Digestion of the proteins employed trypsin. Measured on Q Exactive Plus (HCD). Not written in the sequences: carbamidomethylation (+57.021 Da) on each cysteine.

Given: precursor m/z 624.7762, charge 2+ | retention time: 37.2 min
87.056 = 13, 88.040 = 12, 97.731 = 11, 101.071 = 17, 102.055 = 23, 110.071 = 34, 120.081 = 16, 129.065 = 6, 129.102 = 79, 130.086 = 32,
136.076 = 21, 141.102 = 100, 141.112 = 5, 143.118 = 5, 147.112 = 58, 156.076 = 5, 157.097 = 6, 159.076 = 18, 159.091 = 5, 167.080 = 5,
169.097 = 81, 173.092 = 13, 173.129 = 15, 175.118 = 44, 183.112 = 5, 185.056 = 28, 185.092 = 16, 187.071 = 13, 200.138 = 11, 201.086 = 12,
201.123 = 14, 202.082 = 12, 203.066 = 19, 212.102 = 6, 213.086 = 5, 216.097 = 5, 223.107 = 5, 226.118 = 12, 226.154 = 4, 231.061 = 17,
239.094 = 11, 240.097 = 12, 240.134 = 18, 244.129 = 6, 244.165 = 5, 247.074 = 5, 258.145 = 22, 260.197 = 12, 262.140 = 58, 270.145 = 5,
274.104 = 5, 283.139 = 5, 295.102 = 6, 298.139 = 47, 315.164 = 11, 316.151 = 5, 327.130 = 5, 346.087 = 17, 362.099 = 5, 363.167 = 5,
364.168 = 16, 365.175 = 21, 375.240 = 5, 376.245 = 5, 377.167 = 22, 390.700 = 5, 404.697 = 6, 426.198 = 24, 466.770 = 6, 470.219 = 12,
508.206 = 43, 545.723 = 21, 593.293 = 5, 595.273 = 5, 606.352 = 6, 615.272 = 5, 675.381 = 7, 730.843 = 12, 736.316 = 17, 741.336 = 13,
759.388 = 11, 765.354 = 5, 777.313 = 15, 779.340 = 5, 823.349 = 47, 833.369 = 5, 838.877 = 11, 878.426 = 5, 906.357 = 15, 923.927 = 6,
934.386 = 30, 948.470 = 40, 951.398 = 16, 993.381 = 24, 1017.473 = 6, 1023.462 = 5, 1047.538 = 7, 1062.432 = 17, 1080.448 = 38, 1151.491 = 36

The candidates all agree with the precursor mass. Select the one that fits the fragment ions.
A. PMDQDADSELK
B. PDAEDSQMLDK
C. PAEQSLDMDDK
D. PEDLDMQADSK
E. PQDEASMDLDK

Selected: C, PAEQSLDMDDK. The matched b and y ions number 3 for A, 4 for B, 13 for C, 2 for D and 4 for E.

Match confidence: almost certain, 99%
Peaks accounted for: 147.112: y1+, 262.140: y2+, 377.167: y3+, 508.206: y4+, 736.316: y6+, 823.349: y7+, 951.398: y8+, 1080.448: y9+, 1151.491: y10+, 169.097: b2+, 298.139: b3+, 426.198: b4+, 741.336: b7+, 129.102: y1-H2O+, 130.086: y1-NH3+, 244.129: y2-H2O+, 934.386: y8-NH3+, 1062.432: y9-H2O+, 141.102: a2+, 270.145: a3+, 173.092: internal-AE-CO, 173.129: internal-SL-CO, 183.112: internal-SL-H2O, 201.086: internal-AE, 201.123: internal-SL, 203.066: internal-DD-CO, 216.097: internal-QS, 231.061: internal-DD, 247.074: internal-DM, 316.151: internal-SLD, 362.099: internal-DMD, 88.040: immonium D, 101.071: immonium Q, 102.055: immonium E